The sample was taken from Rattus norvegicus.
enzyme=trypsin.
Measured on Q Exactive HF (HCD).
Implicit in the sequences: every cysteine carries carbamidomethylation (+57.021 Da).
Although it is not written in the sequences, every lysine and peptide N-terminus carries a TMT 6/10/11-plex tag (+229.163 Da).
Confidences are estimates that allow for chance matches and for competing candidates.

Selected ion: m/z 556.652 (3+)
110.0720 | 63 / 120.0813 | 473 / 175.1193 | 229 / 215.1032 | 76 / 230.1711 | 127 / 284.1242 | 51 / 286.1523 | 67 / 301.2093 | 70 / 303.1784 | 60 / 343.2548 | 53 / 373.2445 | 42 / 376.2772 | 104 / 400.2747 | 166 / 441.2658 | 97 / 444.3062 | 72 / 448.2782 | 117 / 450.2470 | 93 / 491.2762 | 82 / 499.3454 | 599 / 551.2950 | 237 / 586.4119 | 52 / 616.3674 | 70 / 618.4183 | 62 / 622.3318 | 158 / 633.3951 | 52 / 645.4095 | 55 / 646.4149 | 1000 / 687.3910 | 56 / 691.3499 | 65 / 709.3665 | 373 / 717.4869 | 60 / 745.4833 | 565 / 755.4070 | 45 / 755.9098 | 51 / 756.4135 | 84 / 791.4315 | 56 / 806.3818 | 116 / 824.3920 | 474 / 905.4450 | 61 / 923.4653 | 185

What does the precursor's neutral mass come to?
Evaluating 3 × (m/z − 1.00728) gives 1666.934 Da.

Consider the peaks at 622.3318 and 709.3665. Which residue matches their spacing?
Difference 87.0347, in line with serine (S) (residue mass 87.0320).

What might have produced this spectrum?
AVVFVVDSATFQR (confidence 0.99)

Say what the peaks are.
175.1193 is y1; 303.1784 is y2; 450.2470 is y3; 551.2950 is y4; 622.3318 is y5; 709.3665 is y6; 824.3920 is y7; 923.4653 is y8; 301.2093 is b1; 400.2747 is b2; 499.3454 is b3; 646.4149 is b4; 745.4833 is b5; 286.1523 is y2-NH3; 691.3499 is y6-H2O; 806.3818 is y7-H2O; 905.4450 is y8-H2O; 618.4183 is a4; 717.4869 is a5; 215.1032 is internal VD; 120.0813 is Imm-F; 230.1711 is intact tag

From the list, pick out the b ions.
b1, b2, b3, b4 and b5.

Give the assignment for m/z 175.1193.
The peak at m/z 175.1193 is the ion y1, which here means the last residue (R), charge 1+.

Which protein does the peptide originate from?
Signal recognition particle receptor subunit beta (Srprb, Q4FZX7), residues 136 to 148 (shared; other genes: 1).